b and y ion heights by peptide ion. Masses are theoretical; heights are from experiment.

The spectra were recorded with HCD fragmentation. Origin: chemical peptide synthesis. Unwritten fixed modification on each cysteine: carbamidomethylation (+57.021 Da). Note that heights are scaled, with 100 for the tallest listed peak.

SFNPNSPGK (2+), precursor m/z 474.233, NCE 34
#1 147.113 4 <y1+>
#2 204.134 7 <y2+>
#3 235.108 37 <b2+>
#4 300.161 17 <y6++>
#5 301.187 51 <y3+>
#6 349.151 4 <b3+>
#7 357.182 4 <y7++>
#8 388.219 26 <y4+>
#9 446.203 1 <b4+>
#10 502.262 12 <y5+>
#11 599.315 100 <y6+>
#12 713.358 55 <y7+>
#13 860.426 1 <y8+>

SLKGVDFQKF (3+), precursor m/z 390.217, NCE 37
#1 166.086 97 <y1+>
#2 201.123 23 <b2+>
#3 285.158 7 <y4++>
#4 294.181 100 <y2+>
#5 329.218 11 <b3+>
#6 386.240 71 <b4+>
#7 422.240 19 <y3+>
#8 485.308 24 <b5+>
#9 569.308 8 <y4+>
#10 600.335 30 <b6+>
#11 684.335 5 <y5+>
#12 840.425 5 <y7+>

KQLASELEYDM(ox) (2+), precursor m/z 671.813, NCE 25
#1 166.053 75 <y1+>
#2 257.161 3 <b2+>
#3 281.080 100 <y2+>
#4 370.245 13 <b3+>
#5 385.724 1 <b7++>
#6 441.282 21 <b4+>
#7 444.144 60 <y3+>
#8 450.245 3 <b8++>
#9 528.314 9 <b5+>
#10 531.777 1 <b9++>
#11 573.186 13 <y4+>
#12 589.290 8 <b10++>
#13 657.357 18 <b6+>
#14 686.270 9 <y5+>
#15 770.441 28 <b7+>
#16 815.313 3 <y6+>
#17 899.483 56 <b8+>
#18 902.345 7 <y7+>
#19 973.382 4 <y8+>
#20 1062.547 36 <b9+>
#21 1086.466 2 <y9+>
#22 1177.573 27 <b10+>

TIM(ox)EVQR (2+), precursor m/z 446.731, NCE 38
#1 175.119 74 <y1+>
#2 215.139 27 <b2+>
#3 303.178 29 <y2+>
#4 402.246 46 <y3+>
#5 531.289 83 <y4+>
#6 678.324 100 <y5+>

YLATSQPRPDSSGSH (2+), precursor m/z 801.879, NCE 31
#1 156.077 100 <y1+>
#2 243.109 18 <y2+>
#3 277.155 70 <b2+>
#4 300.130 10 <y3+>
#5 348.192 23 <b3+>
#6 387.162 6 <y4+>
#7 449.239 8 <b4+>
#8 470.218 2 <y9++>
#9 474.194 21 <y5+>
#10 534.247 2 <y10++>
#11 536.271 2 <b5+>
#12 577.763 12 <y11++>
#13 589.221 1 <y6+>
#14 628.287 33 <y12++>
#15 663.805 69 <y13++>
#16 686.274 13 <y7+>
#17 720.347 24 <y14++>
#18 724.344 1 <b14++>
#19 842.375 5 <y8+>
#20 917.484 11 <b8+>
#21 939.428 77 <y9+>
#22 1067.486 15 <y10+>
#23 1129.564 26 <b10+>
#24 1154.518 38 <y11+>
#25 1216.596 4 <b11+>
#26 1255.566 33 <y12+>
#27 1303.628 6 <b12+>
#28 1326.603 52 <y13+>
#29 1360.649 13 <b13+>
#30 1439.687 4 <y14+>
#31 1447.681 34 <b14+>

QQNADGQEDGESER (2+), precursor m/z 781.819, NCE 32
#1 175.119 26 <y1+>
#2 257.124 27 <b2+>
#3 391.194 37 <y3+>
#4 577.258 77 <y5+>
#5 692.285 50 <y6+>
#6 821.327 48 <y7+>
#7 1006.407 100 <y9+>
#8 1121.434 97 <y10+>
#9 1306.514 37 <y12+>

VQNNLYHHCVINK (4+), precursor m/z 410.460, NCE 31
#1 147.113 46 <y1+>
#2 228.134 58 <b2+>
#3 261.156 100 <y2+>
#4 317.173 5 <y5++>
#5 342.177 21 <b3+>
#6 374.240 36 <y3+>
#7 385.703 46 <y6++>
#8 422.533 6 <b10+++>
#9 454.232 85 <y7++>
#10 456.220 32 <b4+>
#11 473.308 13 <y4+>
#12 535.764 63 <y8++>
#13 569.304 11 <b5+>
#14 583.762 5 <b9++>
#15 592.306 27 <y9++>
#16 633.339 49 <y5+>
#17 649.327 11 <y10++>
#18 706.349 6 <y11++>
#19 770.398 78 <y6+>
#20 907.457 14 <y7+>
#21 1070.520 4 <y8+>

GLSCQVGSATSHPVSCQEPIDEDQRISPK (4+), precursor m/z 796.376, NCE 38
#1 147.113 30 <y1+>
#2 171.113 17 <b2+>
#3 244.166 81 <y2+>
#4 258.145 47 <b3+>
#5 331.198 28 <y3+>
#6 364.724 21 <y6++>
#7 418.175 19 <b4+>
#8 422.238 6 <y7++>
#9 444.282 4 <y4+>
#10 486.759 12 <y8++>
#11 544.273 13 <y9++>
#12 546.234 15 <b5+>
#13 600.815 4 <y10++>
#14 645.302 10 <b6+>
#15 649.341 53 <y11++>
#16 728.441 82 <y6+>
#17 843.468 23 <y7+>
#18 901.423 11 <y15++>
#19 951.436 5 <b26+++>
#20 972.511 40 <y8+>
#21 999.483 29 <y17++>
#22 1087.538 55 <y9+>
#23 1197.571 5 <y21++>
#24 1200.622 17 <y10+>
#25 1269.598 10 <y23++>
#26 1297.675 100 <y11+>
#27 1426.717 11 <y12+>

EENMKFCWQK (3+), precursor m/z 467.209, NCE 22
#1 147.113 25 <y1+>
#2 259.092 3 <b2+>
#3 275.171 6 <y2+>
#4 311.144 5 <y4++>
#5 384.679 14 <y5++>
#6 448.726 100 <y6++>
#7 514.246 46 <y7++>
#8 571.268 85 <y8++>
#9 621.281 22 <y4+>
#10 635.789 8 <y9++>
#11 768.350 14 <y5+>
#12 896.445 3 <y6+>

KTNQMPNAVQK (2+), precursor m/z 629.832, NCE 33
#1 147.113 24 <y1+>
#2 230.150 9 <b2+>
#3 275.171 37 <y2+>
#4 344.193 6 <b3+>
#5 350.676 3 <b6++>
#6 374.240 13 <y3+>
#7 407.697 9 <b7++>
#8 443.216 21 <b8++>
#9 445.277 10 <y4+>
#10 472.251 6 <b4+>
#11 559.320 5 <y5+>
#12 603.292 35 <b5+>
#13 656.373 100 <y6+>
#14 700.345 3 <b6+>
#15 787.413 30 <y7+>
#16 814.388 24 <b7+>
#17 885.425 46 <b8+>
#18 915.472 8 <y8+>
#19 984.493 42 <b9+>
#20 1029.515 25 <y9+>
#21 1112.552 11 <b10+>
#22 1130.562 34 <y10+>

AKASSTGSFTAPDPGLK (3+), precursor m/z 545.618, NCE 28
#1 147.113 3 <y1+>
#2 200.139 9 <b2+>
#3 260.197 1 <y2+>
#4 313.679 35 <y6++>
#5 317.218 2 <y3+>
#6 345.674 1 <b8++>
#7 349.198 6 <y7++>
#8 358.208 1 <b4+>
#9 414.271 100 <y4+>
#10 419.209 1 <b9++>
#11 469.733 7 <b10++>
#12 473.256 2 <y9++>
#13 505.251 3 <b11++>
#14 529.298 4 <y5+>
#15 545.282 12 <y11++>
#16 603.310 4 <b7+>
#17 626.351 92 <y6+>
#18 688.328 3 <b15++>
#19 690.342 13 <b8+>
#20 697.388 28 <y7+>
#21 718.357 4 <y15++>
#22 798.436 26 <y8+>
#23 837.410 12 <b9+>
#24 938.458 7 <b10+>
#25 945.504 2 <y9+>
#26 1009.495 4 <b11+>

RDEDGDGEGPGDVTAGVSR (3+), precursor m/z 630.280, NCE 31
#1 175.119 9 <y1+>
#2 262.151 11 <y2+>
#3 272.135 4 <b2+>
#4 361.219 5 <y3+>
#5 401.178 6 <b3+>
#6 418.241 34 <y4+>
#7 466.173 3 <b9++>
#8 479.751 35 <y10++>
#9 489.278 38 <y5+>
#10 508.262 11 <y11++>
#11 516.205 17 <b4+>
#12 573.226 7 <b5+>
#13 590.326 100 <y6+>
#14 600.724 3 <b12++>
#15 688.253 27 <b6+>
#16 689.394 35 <y7+>
#17 700.782 4 <b14++>
#18 745.275 20 <b7+>
#19 804.421 21 <y8+>
#20 861.442 27 <y9+>
#21 874.317 49 <b8+>
#22 931.339 50 <b9+>
#23 958.495 16 <y10+>
#24 1015.517 8 <y11+>
#25 1085.413 2 <b11+>
#26 1200.440 20 <b12+>

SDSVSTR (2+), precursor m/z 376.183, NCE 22
#1 175.119 7 <y1+>
#2 203.066 47 <b2+>
#3 275.153 4 <y5++>
#4 276.167 4 <y2+>
#5 290.098 13 <b3+>
#6 363.199 74 <y3+>
#7 462.267 23 <y4+>
#8 549.299 100 <y5+>
#9 664.326 9 <y6+>